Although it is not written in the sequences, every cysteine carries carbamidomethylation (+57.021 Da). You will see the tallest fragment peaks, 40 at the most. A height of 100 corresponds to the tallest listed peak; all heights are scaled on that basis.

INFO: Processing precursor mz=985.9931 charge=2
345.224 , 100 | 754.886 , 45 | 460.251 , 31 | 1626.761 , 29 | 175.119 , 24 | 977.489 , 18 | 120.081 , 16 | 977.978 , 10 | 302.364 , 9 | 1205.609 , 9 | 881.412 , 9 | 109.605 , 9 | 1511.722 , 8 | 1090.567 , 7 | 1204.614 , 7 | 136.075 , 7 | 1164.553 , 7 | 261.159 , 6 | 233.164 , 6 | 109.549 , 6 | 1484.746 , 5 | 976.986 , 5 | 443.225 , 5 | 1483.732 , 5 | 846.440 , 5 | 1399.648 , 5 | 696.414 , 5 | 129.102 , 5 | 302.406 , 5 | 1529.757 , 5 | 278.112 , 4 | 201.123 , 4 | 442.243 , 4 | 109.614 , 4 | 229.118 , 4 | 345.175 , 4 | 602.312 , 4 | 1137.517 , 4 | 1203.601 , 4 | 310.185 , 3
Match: FLSDFRDLMSWIN(deam)GIR
Match probability: 0.99
Competing matches: none
Elemental formula: C90H135N23O25S | Intensity explained: 77% | Bonds covered: 9 of 15 | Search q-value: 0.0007
Identified fragments: imm F (120.081), y1 (175.119), internal LS (201.123), internal DL (229.118), a2 (233.164), b2 (261.159), y3 (345.224), y4-H2O (442.243), y4-NH3 (443.225), y4 (460.251), y12(2+) (754.886), y7 (846.440), b7 (881.412), prec-H2O(2+) (976.986), y8 (977.489), y9 (1090.567), y10 (1205.609), a12 (1483.732), a12 iso1 (1484.746), b12 (1511.722), b13 (1626.761)

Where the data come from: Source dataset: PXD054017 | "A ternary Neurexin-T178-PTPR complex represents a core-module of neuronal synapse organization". The study's record names Mus musculus and Rattus norvegicus. Sample conditions: material: brain membrane fraction; treatment: none (input membranes); method: Q Exactive HF-X, HCD top25. Proteins were subjected to digestion with trypsin. Fragmentation type: HCD.